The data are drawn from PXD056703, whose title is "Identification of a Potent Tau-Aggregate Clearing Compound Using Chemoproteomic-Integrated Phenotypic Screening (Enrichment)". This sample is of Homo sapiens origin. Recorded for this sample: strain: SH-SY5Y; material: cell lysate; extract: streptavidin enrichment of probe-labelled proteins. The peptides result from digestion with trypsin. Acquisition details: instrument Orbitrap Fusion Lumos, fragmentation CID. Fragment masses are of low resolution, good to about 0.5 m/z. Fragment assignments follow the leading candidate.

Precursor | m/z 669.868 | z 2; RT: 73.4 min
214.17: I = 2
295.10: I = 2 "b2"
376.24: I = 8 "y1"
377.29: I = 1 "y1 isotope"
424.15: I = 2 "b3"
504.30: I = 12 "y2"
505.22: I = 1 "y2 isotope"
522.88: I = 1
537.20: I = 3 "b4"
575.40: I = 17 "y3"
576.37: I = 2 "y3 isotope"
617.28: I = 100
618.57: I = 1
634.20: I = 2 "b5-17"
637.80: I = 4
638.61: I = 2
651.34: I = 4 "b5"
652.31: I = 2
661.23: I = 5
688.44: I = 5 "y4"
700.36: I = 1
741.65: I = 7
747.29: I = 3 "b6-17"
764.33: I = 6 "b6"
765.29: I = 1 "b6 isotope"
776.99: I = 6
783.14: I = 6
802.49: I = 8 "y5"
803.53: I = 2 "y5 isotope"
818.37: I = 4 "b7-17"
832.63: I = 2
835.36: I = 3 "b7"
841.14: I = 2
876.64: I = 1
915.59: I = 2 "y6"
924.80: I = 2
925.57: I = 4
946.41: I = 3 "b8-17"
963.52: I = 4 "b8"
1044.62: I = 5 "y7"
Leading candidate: FM(+15.99)ELNLAQK(+229.16) (almost certain)
Modifications: oxidation on M2 and a TMT 6/10/11-plex tag on K9; Share of listed intensity explained: 40%; Cleavages seen: 7 of 8; Protein match: Prefoldin subunit 3 (VBP1, P61758); Location: 62-70; Precursor neutral mass: 1337.721 Da